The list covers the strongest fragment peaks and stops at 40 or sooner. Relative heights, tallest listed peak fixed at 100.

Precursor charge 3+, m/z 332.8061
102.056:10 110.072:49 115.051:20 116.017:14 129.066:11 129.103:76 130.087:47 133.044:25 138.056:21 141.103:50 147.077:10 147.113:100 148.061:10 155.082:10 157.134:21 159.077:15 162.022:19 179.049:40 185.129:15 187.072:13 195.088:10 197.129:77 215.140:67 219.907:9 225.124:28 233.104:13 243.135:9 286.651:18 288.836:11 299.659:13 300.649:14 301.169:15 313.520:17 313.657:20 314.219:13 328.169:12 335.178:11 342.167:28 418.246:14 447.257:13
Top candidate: HGK[GG]YM[Oxidation]AC[Carbamidomethyl] [very weak]
Precursor neutral mass: 995.396 Da
Annotated peaks: 110.07: imm. H | 133.04: imm. C(cam) | 179.05: y1 | 195.09: b2 | 300.65: b4++

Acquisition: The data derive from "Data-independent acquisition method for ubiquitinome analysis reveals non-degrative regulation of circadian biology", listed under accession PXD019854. Sample organism: Homo sapiens. Recorded for this sample: strain: U2OS; material: cells; treatment: MG132 (proteasome inhibitor); dose: 10 µM; time: 4 h; medium: DMEM with 10% fetal bovine serum; extract: diGly (K-ε-GG) antibody enrichment; fraction: pool P2. Enzymatic digestion was performed using trypsin. These are HCD spectra acquired on Q Exactive.